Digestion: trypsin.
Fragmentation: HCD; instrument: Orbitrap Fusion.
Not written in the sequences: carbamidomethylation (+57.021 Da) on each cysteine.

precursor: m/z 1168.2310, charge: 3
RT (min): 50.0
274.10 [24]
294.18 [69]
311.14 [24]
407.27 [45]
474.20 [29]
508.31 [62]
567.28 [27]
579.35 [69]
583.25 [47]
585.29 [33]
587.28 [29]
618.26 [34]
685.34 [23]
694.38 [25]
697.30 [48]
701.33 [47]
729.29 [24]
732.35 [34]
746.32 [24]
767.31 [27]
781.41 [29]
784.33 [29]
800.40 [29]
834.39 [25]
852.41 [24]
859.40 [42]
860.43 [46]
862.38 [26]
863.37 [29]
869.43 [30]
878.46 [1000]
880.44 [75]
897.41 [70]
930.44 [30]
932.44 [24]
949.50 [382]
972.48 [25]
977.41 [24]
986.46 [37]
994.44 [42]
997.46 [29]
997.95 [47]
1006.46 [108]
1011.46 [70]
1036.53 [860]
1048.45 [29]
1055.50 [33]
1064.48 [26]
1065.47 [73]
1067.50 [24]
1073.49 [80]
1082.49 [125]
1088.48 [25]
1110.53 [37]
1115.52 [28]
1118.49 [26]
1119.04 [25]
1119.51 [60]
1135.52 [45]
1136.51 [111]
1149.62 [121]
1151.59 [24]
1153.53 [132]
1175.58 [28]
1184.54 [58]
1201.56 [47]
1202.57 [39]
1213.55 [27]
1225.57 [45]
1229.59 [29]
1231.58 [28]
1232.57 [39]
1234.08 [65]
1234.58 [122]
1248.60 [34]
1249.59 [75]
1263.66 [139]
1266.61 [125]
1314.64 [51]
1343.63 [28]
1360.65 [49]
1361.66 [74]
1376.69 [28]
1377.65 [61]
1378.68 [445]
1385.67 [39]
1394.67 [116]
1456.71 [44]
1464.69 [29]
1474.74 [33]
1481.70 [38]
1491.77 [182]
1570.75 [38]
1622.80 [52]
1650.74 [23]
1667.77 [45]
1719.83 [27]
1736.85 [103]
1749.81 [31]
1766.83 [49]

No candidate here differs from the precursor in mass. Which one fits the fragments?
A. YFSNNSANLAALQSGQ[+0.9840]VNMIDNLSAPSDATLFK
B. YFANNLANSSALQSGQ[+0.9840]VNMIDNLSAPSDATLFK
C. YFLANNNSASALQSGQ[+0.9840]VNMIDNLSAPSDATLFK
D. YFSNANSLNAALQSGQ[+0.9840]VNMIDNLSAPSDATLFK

D, YFSNANSLNAALQSGQ[+0.9840]VNMIDNLSAPSDATLFK.

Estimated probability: 0.90
Peaks accounted for: 274.10 int SGQ[+0.9840], 294.18 y2, 311.14 b2, 407.27 y3, 474.20 int Q[+0.9840]VNM, 508.31 y4, 579.35 y5, 583.25 b5, 585.29 int PSDATL, 694.38 y6, 697.30 b6, 767.31 b7-NH3, 781.41 y7, 784.33 b7, 878.46 y8, 897.41 b8, 949.50 y9, 1011.46 b9, 1036.53 y10, 1064.48 b10-H2O, 1065.47 b10-NH3, 1082.49 b10, 1110.53 y21-NH3²⁺, 1119.04 y21²⁺, 1135.52 b11-H2O, 1136.51 b11-NH3, 1149.62 y11, 1153.53 b11, 1175.58 y22²⁺, 1248.60 b12-H2O, 1249.59 b12-NH3, 1263.66 y12, 1266.61 b12, 1361.66 y13-NH3, 1377.65 b13-NH3, 1378.68 y13, 1394.67 b13, 1464.69 b14-NH3, 1474.74 y14-NH3, 1481.70 b14, 1491.77 y14, 1622.80 y15, 1650.74 b16-NH3, 1667.77 b16, 1719.83 y16-NH3, 1736.85 y16, 1749.81 b17-NH3, 1766.83 b17